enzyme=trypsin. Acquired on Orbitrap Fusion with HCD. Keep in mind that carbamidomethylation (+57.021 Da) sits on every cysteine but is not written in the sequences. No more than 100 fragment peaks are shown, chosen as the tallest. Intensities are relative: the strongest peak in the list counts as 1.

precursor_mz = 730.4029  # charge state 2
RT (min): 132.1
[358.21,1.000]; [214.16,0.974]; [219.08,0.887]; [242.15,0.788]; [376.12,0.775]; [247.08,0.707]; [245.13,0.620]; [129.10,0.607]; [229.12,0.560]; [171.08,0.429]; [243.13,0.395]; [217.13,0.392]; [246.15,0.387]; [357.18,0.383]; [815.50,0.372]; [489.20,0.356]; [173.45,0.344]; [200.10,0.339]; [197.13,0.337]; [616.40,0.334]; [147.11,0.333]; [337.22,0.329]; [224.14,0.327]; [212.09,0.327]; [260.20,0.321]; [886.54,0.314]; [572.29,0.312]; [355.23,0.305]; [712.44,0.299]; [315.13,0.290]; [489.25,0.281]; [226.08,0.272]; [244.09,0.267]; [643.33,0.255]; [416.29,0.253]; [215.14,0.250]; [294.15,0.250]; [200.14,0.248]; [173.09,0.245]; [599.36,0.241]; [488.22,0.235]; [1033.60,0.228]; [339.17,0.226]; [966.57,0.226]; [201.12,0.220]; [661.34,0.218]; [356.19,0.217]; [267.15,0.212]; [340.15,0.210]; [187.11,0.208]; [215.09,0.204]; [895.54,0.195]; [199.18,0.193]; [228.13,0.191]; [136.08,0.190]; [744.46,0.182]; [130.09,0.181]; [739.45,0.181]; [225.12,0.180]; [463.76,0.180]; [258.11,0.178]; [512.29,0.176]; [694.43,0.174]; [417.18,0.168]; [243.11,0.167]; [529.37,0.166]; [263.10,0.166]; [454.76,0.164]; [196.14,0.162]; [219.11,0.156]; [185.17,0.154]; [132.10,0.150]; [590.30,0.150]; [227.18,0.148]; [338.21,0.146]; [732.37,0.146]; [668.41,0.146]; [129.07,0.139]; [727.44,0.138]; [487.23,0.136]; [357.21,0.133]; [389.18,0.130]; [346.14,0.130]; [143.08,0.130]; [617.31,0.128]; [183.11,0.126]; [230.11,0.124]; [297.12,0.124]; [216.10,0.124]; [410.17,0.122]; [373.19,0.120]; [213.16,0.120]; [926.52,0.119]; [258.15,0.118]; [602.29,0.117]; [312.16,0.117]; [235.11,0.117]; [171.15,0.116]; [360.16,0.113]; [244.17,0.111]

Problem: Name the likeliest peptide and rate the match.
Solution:
- QIIPFLMTAAQNI | 0.99

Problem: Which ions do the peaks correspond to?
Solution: 132.10 is y1, 214.16 is a2, 224.14 is b2-18, 225.12 is b2-17, 228.13 is y2-18, 229.12 is y2-17, 242.15 is b2, 246.15 is y2, 337.22 is b3-18, 338.21 is b3-17, 355.23 is b3, 356.19 is y3-18, 357.18 is y3-17, 358.21 is int IPF, 489.25 is int PFLM, 590.30 is int PFLMT, 599.36 is b5, 661.34 is int PFLMTA, 694.43 is b6-18, 712.44 is b6, 926.52 is b8-18
Looks chimeric with: DMELIELNEAFAAQSLGVIK (3+), giving 147.11 is y1, 247.08 is b2, 260.20 is y2, 376.12 is b3, 416.29 is y4, 489.20 is b4, 529.37 is y5, 602.29 is b5, 616.40 is y6, 744.46 is y7, 815.50 is y8, 886.54 is y9, 1033.60 is y10